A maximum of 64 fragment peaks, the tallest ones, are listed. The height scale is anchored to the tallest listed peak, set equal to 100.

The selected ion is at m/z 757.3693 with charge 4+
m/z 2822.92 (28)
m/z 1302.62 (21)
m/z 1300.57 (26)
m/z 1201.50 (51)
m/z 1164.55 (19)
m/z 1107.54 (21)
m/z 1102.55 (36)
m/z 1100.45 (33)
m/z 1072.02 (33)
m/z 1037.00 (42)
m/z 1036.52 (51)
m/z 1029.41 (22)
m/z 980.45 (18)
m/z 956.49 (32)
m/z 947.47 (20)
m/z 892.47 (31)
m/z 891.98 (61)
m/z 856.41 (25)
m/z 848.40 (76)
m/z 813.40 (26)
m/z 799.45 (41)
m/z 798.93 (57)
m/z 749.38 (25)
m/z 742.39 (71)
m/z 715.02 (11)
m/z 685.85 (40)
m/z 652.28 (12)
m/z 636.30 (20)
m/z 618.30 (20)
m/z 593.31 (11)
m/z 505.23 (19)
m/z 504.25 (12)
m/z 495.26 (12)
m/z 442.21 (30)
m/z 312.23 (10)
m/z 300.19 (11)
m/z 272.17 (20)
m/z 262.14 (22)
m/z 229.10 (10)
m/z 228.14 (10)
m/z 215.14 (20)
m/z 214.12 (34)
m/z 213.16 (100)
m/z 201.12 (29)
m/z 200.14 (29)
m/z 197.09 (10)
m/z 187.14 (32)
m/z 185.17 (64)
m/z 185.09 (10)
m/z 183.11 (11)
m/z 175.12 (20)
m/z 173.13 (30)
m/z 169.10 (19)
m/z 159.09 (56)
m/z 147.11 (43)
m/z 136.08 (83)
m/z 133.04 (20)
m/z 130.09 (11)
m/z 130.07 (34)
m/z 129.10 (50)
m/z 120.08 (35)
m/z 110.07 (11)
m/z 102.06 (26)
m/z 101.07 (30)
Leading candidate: VNNNQQNAAC[Carbamidomethyl]EWLLGDRKPSPEELDK as its M+1 isotope (weak); alternatively VNNNQQ[Deamidated]NAAC[Carbamidomethyl]EWLLGDRKPSPEELDK (very weak); alternatively VNNNQ[Deamidated]QNAAC[Carbamidomethyl]EWLLGDRKPSPEELDK (very weak); alternatively VNNNQQN[Deamidated]AAC[Carbamidomethyl]EWLLGDRKPSPEELDK (very weak)
Taxon: Homo sapiens
Precursor neutral mass: 3025.448 Da (M+1 peak)
Interpreted peaks, taking the likeliest candidate: 742.39 y13++, 891.98 y15++, 798.93 y14++, 159.09 W immonium, 1036.52 y17++, 129.10 y1-H2O, 147.11 y1, 685.85 y12++, 214.12 b2, 1072.02 y18++, 956.49 y16++, 101.07 Q immonium, 442.21 b4, 102.06 E immonium, 262.14 y2, 1107.54 y19++, 133.04 C(cam) immonium, 947.47 y16-H2O++, 1164.55 y20++, 495.26 y13+++, 715.02 y18+++, 130.09 y1-NH3, 197.09 b2-NH3

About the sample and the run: The origin of the sample is Homo sapiens. Recorded for this sample: material: cell line; clinical group: cervical cancer; strain: ME180. The digest was prepared with trypsin. Ion dissociation was performed by HCD.